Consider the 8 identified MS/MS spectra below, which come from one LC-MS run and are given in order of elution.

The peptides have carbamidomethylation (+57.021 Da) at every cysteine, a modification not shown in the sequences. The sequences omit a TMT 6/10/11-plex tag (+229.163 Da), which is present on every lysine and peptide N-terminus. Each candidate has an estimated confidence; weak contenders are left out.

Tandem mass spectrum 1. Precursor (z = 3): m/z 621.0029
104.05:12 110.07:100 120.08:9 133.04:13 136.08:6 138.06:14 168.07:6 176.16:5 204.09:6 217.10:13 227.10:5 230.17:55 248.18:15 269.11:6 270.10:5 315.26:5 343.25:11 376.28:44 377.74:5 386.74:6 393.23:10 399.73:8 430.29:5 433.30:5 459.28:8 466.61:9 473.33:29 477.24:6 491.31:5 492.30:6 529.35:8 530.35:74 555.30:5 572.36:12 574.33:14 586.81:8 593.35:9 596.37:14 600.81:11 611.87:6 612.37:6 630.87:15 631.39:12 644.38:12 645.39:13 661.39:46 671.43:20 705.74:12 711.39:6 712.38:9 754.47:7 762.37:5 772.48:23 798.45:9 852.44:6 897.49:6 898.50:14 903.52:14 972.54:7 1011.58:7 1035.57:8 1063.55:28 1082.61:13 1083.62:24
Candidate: TQLVTMCHMGPK
Probability: 99%
Could also be: nothing close
Modified residues: only the fixed ones
Precursor mass error: +2.3 ppm
Backbone bonds with an ion: 10 of 11
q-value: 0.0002
Organism: Rattus norvegicus
Residues the ladder does not order: T1-Q2
Annotation:
104.05 12 immonium M
110.07 100 immonium H
120.08 9 none
133.04 13 immonium C(cam)
136.08 6 none
138.06 14 none
168.07 6 none
176.16 5 none
204.09 6 none
217.10 13 none
227.10 5 none
230.17 55 cleaved tag
248.18 15 none
269.11 6 internal HM
270.10 5 none
315.26 5 none
343.25 11 none
376.28 44 y1
377.74 5 none
386.74 6 none
393.23 10 none
399.73 8 y5 2+
430.29 5 none
433.30 5 none
459.28 8 b2
466.61 9 none
473.33 29 y2
477.24 6 none
491.31 5 none
492.30 6 none
529.35 8 none
530.35 74 y3
555.30 5 none
572.36 12 b3
574.33 14 none
586.81 8 none
593.35 9 none
596.37 14 none
600.81 11 b8 2+
611.87 6 none
612.37 6 none
630.87 15 none
631.39 12 none
644.38 12 none
645.39 13 none
661.39 46 y4
671.43 20 b4
705.74 12 none
711.39 6 none
712.38 9 none
754.47 7 b5-H2O
762.37 5 none
772.48 23 b5
798.45 9 y5
852.44 6 none
897.49 6 none
898.50 14 none
903.52 14 b6
972.54 7 none
1011.58 7 none
1035.57 8 none
1063.55 28 b7
1082.61 13 none
1083.62 24 none

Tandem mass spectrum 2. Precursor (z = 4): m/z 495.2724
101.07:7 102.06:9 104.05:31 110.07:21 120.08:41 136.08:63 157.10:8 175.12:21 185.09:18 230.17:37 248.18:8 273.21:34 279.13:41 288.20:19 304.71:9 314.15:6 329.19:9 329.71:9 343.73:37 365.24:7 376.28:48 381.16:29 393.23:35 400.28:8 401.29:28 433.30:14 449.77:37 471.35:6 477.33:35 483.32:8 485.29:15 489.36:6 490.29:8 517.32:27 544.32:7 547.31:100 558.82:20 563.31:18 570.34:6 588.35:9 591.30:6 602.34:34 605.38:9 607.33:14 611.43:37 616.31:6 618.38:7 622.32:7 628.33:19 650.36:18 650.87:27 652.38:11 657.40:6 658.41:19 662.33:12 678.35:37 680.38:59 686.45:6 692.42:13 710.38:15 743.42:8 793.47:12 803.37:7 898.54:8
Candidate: YPGMPSFAPDKPGR
Probability: 99%
Could also be: nothing close
Modified residues: only the fixed ones
Precursor mass error: +2.9 ppm
Backbone bonds with an ion: 11 of 13
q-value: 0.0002
Organism: Rattus norvegicus
Residues the ladder does not order: P9-D10, P12-G13
Annotation:
101.07 7 none
102.06 9 none
104.05 31 immonium M
110.07 21 none
120.08 41 immonium F
136.08 63 immonium Y
157.10 8 internal PS-CO
175.12 21 y1
185.09 18 internal PS
230.17 37 cleaved tag
248.18 8 none
273.21 34 none
279.13 41 none
288.20 19 none
304.71 9 none
314.15 6 none
329.19 9 y3
329.71 9 none
343.73 37 y4 2+
365.24 7 a1
376.28 48 none
381.16 29 none
393.23 35 b1
400.28 8 none
401.29 28 none
433.30 14 none
449.77 37 y6 2+
471.35 6 none
477.33 35 none
483.32 8 none
485.29 15 y7 2+
489.36 6 none
490.29 8 b2
517.32 27 none
544.32 7 none
547.31 100 b3
558.82 20 y8 2+
563.31 18 none
570.34 6 internal PDK
588.35 9 none
591.30 6 none
602.34 34 y9 2+
605.38 9 none
607.33 14 none
611.43 37 none
616.31 6 none
618.38 7 none
622.32 7 none
628.33 19 none
650.36 18 a4
650.87 27 y10 2+
652.38 11 none
657.40 6 none
658.41 19 none
662.33 12 none
678.35 37 b4
680.38 59 none
686.45 6 y4
692.42 13 none
710.38 15 none
743.42 8 none
793.47 12 none
803.37 7 none
898.54 8 y6

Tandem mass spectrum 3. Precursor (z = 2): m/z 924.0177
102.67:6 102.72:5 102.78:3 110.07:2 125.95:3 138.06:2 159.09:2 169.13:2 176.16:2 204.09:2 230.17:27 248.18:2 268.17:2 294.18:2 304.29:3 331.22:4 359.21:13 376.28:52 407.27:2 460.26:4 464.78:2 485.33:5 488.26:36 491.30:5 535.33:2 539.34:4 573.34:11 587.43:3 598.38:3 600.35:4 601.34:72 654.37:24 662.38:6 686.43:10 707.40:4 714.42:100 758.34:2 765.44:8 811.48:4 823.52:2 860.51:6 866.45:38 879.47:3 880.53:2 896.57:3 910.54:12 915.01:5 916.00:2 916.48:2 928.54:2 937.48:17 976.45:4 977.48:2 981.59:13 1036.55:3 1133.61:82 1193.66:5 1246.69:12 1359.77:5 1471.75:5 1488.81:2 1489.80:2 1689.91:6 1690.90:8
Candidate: EEIIPVAPDYDK
Probability: 99%
Could also be: nothing close
Modified residues: only the fixed ones
Precursor mass error: +4.3 ppm
Backbone bonds with an ion: 10 of 11
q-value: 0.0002
Organism: Rattus norvegicus
Residues the ladder does not order: P8-D9
Annotation:
102.67 6 none
102.72 5 none
102.78 3 none
110.07 2 none
125.95 3 none
138.06 2 none
159.09 2 none
169.13 2 none
176.16 2 none
204.09 2 none
230.17 27 cleaved tag
248.18 2 none
268.17 2 internal PVA
294.18 2 none
304.29 3 none
331.22 4 a1
359.21 13 b1
376.28 52 y1
407.27 2 none
460.26 4 a2
464.78 2 none
485.33 5 none
488.26 36 b2
491.30 5 y2
535.33 2 none
539.34 4 none
573.34 11 a3
587.43 3 none
598.38 3 none
600.35 4 none
601.34 72 b3
654.37 24 y3
662.38 6 none
686.43 10 a4
707.40 4 none
714.42 100 b4
758.34 2 none
765.44 8 none
811.48 4 b5
823.52 2 none
860.51 6 none
866.45 38 y5
879.47 3 none
880.53 2 none
896.57 3 none
910.54 12 b6
915.01 5 p-H2O 2+
916.00 2 none
916.48 2 none
928.54 2 none
937.48 17 y6
976.45 4 none
977.48 2 none
981.59 13 b7
1036.55 3 y7
1133.61 82 y8
1193.66 5 b9
1246.69 12 y9
1359.77 5 y10
1471.75 5 b11
1488.81 2 y11
1489.80 2 none
1689.91 6 none
1690.90 8 none

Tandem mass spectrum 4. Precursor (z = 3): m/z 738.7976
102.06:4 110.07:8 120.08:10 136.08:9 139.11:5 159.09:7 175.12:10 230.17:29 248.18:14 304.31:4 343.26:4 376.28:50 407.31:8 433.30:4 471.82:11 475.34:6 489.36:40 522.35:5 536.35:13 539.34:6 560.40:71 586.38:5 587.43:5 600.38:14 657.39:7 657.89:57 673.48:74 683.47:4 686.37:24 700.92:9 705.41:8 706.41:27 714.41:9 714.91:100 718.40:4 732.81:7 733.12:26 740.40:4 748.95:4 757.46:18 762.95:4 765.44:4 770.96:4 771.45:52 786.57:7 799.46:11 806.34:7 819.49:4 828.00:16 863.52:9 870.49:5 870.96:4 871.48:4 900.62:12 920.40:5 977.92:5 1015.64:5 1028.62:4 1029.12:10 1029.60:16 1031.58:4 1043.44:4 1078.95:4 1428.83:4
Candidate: KLIEEQDNIIALK
Probability: 99%
Could also be: nothing close
Modified residues: only the fixed ones
Precursor mass error: +4.8 ppm
Backbone bonds with an ion: 11 of 12
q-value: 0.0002
Organism: Rattus norvegicus
Residues the ladder does not order: none
Annotation:
102.06 4 immonium E
110.07 8 none
120.08 10 none
136.08 9 none
139.11 5 none
159.09 7 none
175.12 10 none
230.17 29 cleaved tag
248.18 14 none
304.31 4 none
343.26 4 none
376.28 50 y1
407.31 8 b3 2+
433.30 4 none
471.82 11 b4 2+
475.34 6 none
489.36 40 y2
522.35 5 none
536.35 13 b5 2+
539.34 6 none
560.40 71 y3
586.38 5 none
587.43 5 b1
600.38 14 b6 2+
657.39 7 none
657.89 57 b7 2+
673.48 74 y4
683.47 4 none
686.37 24 none
700.92 9 none
705.41 8 none
706.41 27 none
714.41 9 none
714.91 100 b8 2+
718.40 4 none
732.81 7 none
733.12 26 p-NH3 3+
740.40 4 none
748.95 4 none
757.46 18 none
762.95 4 b9-NH3 2+
765.44 4 none
770.96 4 none
771.45 52 b9 2+
786.57 7 y5
799.46 11 none
806.34 7 none
819.49 4 b10-NH3 2+
828.00 16 b10 2+
863.52 9 b11 2+
870.49 5 none
870.96 4 none
871.48 4 none
900.62 12 y6
920.40 5 none
977.92 5 none
1015.64 5 y7
1028.62 4 none
1029.12 10 none
1029.60 16 none
1031.58 4 none
1043.44 4 none
1078.95 4 none
1428.83 4 b8

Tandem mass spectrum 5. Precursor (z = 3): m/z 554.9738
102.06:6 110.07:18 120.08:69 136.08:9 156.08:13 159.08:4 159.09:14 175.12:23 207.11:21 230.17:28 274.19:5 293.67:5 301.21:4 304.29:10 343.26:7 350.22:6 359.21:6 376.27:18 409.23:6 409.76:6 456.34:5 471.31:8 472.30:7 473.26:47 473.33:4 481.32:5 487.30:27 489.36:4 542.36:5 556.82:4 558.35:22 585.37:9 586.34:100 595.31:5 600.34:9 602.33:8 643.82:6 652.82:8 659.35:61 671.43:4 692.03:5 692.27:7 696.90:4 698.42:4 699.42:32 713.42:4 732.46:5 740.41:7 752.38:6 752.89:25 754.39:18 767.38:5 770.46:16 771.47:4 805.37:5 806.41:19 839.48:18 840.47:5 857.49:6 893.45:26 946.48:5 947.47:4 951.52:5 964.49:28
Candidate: ENLLASFGDNVVR
Probability: 99%
Could also be: nothing close
Modified residues: only the fixed ones
Precursor mass error: +3.4 ppm
Backbone bonds with an ion: 11 of 12
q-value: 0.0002
Residues the ladder does not order: N10-V11
Annotation:
102.06 6 immonium E
110.07 18 none
120.08 69 immonium F
136.08 9 none
156.08 13 none
159.08 4 internal AS
159.09 14 none
175.12 23 y1
207.11 21 none
230.17 28 cleaved tag
274.19 5 y2
293.67 5 none
301.21 4 none
304.29 10 none
343.26 7 none
350.22 6 none
359.21 6 b1
376.27 18 none
409.23 6 none
409.76 6 none
456.34 5 none
471.31 8 none
472.30 7 none
473.26 47 b2
473.33 4 none
481.32 5 none
487.30 27 y4
489.36 4 none
542.36 5 none
556.82 4 none
558.35 22 a3
585.37 9 none
586.34 100 b3
595.31 5 none
600.34 9 none
602.33 8 y5
643.82 6 none
652.82 8 none
659.35 61 y6
671.43 4 a4
692.03 5 none
692.27 7 none
696.90 4 none
698.42 4 none
699.42 32 b4
713.42 4 none
732.46 5 none
740.41 7 none
752.38 6 none
752.89 25 none
754.39 18 none
767.38 5 none
770.46 16 b5
771.47 4 none
805.37 5 none
806.41 19 y7
839.48 18 b6-H2O
840.47 5 b6-NH3
857.49 6 b6
893.45 26 y8
946.48 5 y9-H2O
947.47 4 y9-NH3
951.52 5 none
964.49 28 y9
Apparently also in the isolation window: LPCIFICENNR/3 at m/z 555.62, with b3 600.34, y5 692.27, b4 713.42, y6 805.37

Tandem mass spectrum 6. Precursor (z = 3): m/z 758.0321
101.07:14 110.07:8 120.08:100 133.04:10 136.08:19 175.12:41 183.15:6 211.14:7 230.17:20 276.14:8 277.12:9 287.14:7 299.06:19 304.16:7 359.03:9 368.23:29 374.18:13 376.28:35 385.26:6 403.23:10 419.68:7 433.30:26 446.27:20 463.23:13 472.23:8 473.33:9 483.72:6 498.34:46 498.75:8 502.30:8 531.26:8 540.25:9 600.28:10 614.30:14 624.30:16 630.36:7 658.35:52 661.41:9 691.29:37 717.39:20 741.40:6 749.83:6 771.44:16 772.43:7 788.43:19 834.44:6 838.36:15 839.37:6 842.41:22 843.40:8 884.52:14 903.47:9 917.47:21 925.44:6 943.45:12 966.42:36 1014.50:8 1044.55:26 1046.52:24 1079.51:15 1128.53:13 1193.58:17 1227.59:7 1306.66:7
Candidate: ADDCFQLFEEASQVVER
Probability: 99%
Could also be: nothing close
Modified residues: only the fixed ones
Precursor mass error: +2.8 ppm
Backbone bonds with an ion: 14 of 16
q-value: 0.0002
Residues the ladder does not order: A1-D3
Annotation:
101.07 14 immonium Q
110.07 8 none
120.08 100 immonium F
133.04 10 immonium C(cam)
136.08 19 none
175.12 41 y1
183.15 6 none
211.14 7 none
230.17 20 cleaved tag
276.14 8 none
277.12 9 none
287.14 7 y2-NH3
299.06 19 none
304.16 7 y2
359.03 9 none
368.23 29 none
374.18 13 none
376.28 35 none
385.26 6 none
403.23 10 y3
419.68 7 none
433.30 26 none
446.27 20 none
463.23 13 none
472.23 8 none
473.33 9 none
483.72 6 none
498.34 46 none
498.75 8 none
502.30 8 y4
531.26 8 b3
540.25 9 none
600.28 10 none
614.30 14 none
624.30 16 none
630.36 7 y5
658.35 52 none
661.41 9 none
691.29 37 b4
717.39 20 y6
741.40 6 none
749.83 6 none
771.44 16 none
772.43 7 none
788.43 19 y7
834.44 6 none
838.36 15 b5
839.37 6 none
842.41 22 none
843.40 8 none
884.52 14 none
903.47 9 none
917.47 21 y8
925.44 6 none
943.45 12 none
966.42 36 b6
1014.50 8 none
1044.55 26 none
1046.52 24 y9
1079.51 15 b7
1128.53 13 none
1193.58 17 y10
1227.59 7 none
1306.66 7 y11

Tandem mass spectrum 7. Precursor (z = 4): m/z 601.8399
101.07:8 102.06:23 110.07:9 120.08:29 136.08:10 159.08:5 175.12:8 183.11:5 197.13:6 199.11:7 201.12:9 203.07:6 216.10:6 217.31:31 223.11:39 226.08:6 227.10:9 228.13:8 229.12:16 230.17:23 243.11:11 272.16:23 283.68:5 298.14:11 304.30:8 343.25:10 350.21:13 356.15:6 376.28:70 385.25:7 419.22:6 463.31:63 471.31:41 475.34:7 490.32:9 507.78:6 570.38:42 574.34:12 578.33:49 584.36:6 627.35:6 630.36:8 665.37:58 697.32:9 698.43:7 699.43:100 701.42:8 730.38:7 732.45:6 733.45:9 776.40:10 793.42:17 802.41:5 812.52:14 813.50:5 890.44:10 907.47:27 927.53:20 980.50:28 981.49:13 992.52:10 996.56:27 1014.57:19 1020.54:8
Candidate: LQVELDSVTGLLNQSDSK
Probability: 99%
Could also be: nothing close
Modified residues: only the fixed ones
Precursor mass error: +1.8 ppm
Backbone bonds with an ion: 14 of 17
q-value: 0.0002
Organism: Rattus norvegicus
Residues the ladder does not order: V8-L11
Annotation:
101.07 8 immonium Q
102.06 23 immonium E
110.07 9 none
120.08 29 none
136.08 10 none
159.08 5 internal TG
175.12 8 none
183.11 5 internal VT-H2O
197.13 6 none
199.11 7 none
201.12 9 internal VT
203.07 6 internal DS
216.10 6 internal QS
217.31 31 none
223.11 39 none
226.08 6 none
227.10 9 none
228.13 8 internal QV
229.12 16 internal VE
230.17 23 cleaved tag
243.11 11 internal NQ
272.16 23 internal TGL
283.68 5 none
298.14 11 none
304.30 8 none
343.25 10 b1
350.21 13 none
356.15 6 none
376.28 70 y1
385.25 7 internal TGLL
419.22 6 none
463.31 63 y2
471.31 41 b2
475.34 7 none
490.32 9 none
507.78 6 none
570.38 42 b3
574.34 12 none
578.33 49 y3
584.36 6 none
627.35 6 none
630.36 8 none
665.37 58 y4
697.32 9 none
698.43 7 none
699.43 100 b4
701.42 8 none
730.38 7 none
732.45 6 none
733.45 9 none
776.40 10 y5-NH3
793.42 17 y5
802.41 5 none
812.52 14 b5
813.50 5 none
890.44 10 y6-NH3
907.47 27 y6
927.53 20 b6
980.50 28 none
981.49 13 none
992.52 10 none
996.56 27 b7-H2O
1014.57 19 b7
1020.54 8 y7

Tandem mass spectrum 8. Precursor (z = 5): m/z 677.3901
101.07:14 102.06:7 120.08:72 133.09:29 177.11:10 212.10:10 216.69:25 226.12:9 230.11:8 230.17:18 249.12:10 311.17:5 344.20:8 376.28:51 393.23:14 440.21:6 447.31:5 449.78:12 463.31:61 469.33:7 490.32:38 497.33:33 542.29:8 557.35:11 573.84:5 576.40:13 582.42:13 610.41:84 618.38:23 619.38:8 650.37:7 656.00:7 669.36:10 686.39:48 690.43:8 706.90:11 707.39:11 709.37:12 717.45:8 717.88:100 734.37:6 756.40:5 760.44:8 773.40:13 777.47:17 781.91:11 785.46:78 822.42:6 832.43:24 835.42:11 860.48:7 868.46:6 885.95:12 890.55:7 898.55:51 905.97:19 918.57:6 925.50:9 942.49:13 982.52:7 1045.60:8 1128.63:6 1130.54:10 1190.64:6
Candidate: GPILPPESFVVLYRPNQDQILSNLSK
Probability: 90%
Could also be: nothing close
Modified residues: only the fixed ones
Precursor mass error: +2.2 ppm
Backbone bonds with an ion: 10 of 25
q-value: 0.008
Organism: Rattus norvegicus
Residues the ladder does not order: G1-I3, E7-Q19
Annotation:
101.07 14 immonium Q
102.06 7 immonium E
120.08 72 immonium F
133.09 29 none
177.11 10 none
212.10 10 none
216.69 25 none
226.12 9 none
230.11 8 none
230.17 18 cleaved tag
249.12 10 none
311.17 5 none
344.20 8 none
376.28 51 y1
393.23 14 none
440.21 6 none
447.31 5 none
449.78 12 none
463.31 61 y2
469.33 7 a3
490.32 38 none
497.33 33 b3
542.29 8 none
557.35 11 y8-H2O 2+
573.84 5 none
576.40 13 y3
582.42 13 a4
610.41 84 b4
618.38 23 none
619.38 8 none
650.37 7 none
656.00 7 none
669.36 10 none
686.39 48 none
690.43 8 y4
706.90 11 none
707.39 11 none
709.37 12 none
717.45 8 none
717.88 100 none
734.37 6 none
756.40 5 none
760.44 8 y5-NH3
773.40 13 none
777.47 17 y5
781.91 11 none
785.46 78 none
822.42 6 none
832.43 24 none
835.42 11 none
860.48 7 y20 3+
868.46 6 none
885.95 12 none
890.55 7 y6
898.55 51 none
905.97 19 none
918.57 6 none
925.50 9 none
942.49 13 none
982.52 7 none
1045.60 8 none
1128.63 6 none
1130.54 10 none
1190.64 6 b19 2+

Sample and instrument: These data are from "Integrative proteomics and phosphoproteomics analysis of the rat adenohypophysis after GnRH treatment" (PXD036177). The analysed material came from Rattus norvegicus. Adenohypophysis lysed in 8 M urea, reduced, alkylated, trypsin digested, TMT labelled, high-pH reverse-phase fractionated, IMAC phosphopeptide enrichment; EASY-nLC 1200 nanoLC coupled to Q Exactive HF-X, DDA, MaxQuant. Recorded for this sample: material: adenohypophysis; multiplexed conditions: negative control and GnRH (gonadorelin) treated. Protein digestion was performed with trypsin. Fragmentation technique: HCD.